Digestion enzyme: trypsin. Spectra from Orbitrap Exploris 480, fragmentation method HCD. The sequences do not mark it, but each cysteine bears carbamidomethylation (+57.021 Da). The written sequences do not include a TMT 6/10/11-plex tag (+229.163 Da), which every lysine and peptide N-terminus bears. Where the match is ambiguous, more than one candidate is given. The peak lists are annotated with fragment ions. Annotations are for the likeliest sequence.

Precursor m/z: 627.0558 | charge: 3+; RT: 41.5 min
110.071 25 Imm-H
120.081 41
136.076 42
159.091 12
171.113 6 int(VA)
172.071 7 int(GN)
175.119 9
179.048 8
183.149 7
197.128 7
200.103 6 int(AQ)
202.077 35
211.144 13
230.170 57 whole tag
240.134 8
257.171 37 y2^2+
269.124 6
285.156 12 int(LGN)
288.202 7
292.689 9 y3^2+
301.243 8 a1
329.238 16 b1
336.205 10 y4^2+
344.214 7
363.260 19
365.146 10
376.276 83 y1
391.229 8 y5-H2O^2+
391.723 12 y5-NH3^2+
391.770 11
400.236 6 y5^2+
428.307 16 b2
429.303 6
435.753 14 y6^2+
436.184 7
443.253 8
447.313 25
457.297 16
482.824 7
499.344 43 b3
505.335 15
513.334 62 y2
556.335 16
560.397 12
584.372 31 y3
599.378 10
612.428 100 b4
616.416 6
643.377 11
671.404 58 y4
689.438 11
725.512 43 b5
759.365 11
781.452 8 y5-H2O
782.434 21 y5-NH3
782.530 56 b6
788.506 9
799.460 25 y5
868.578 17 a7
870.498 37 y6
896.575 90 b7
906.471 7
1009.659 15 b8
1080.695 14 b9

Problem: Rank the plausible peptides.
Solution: VVALLGNIAQSAHK (high, 99%)

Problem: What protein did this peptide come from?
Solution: Adenylosuccinate lyase (EU348_03110, A0A411DIM8, Chryseobacterium indologenes), residues 242 to 255 (shared; other genes: 4).

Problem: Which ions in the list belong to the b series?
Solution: b1, b2, b3, b4, b5, b6, b7, b8 and b9.

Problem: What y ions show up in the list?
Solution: y1, y2, y3, y4, y5 and y6.